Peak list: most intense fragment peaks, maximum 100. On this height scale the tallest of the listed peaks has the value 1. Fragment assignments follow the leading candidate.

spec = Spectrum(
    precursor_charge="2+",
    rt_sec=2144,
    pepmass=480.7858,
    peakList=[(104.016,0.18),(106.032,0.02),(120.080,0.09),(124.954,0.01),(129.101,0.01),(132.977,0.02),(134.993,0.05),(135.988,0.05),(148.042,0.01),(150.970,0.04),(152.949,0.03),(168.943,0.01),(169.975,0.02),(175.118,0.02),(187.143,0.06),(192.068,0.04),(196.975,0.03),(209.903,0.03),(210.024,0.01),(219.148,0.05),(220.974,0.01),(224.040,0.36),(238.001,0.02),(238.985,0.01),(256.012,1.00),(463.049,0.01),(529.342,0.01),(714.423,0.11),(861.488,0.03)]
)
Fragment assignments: y1 +R = 175.118; y4 +IQI = 529.342; y6 +GQ = 714.423; y7 +F = 861.488; a2 = 219.148; F immonium = 120.080
First choice: VFGQIQIR
Reliability: probable, 90%
Calculated mass: 959.5553 Da; Precursor mass error: +1.9 ppm; Backbone bonds with an ion: 4 of 7; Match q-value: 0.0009; Precursor neutral mass: 959.557 Da; Order taken from the database: G3-Q4, I5-I7

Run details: Proteolytic enzyme: trypsin. Instrument of acquisition: Q Exactive HF.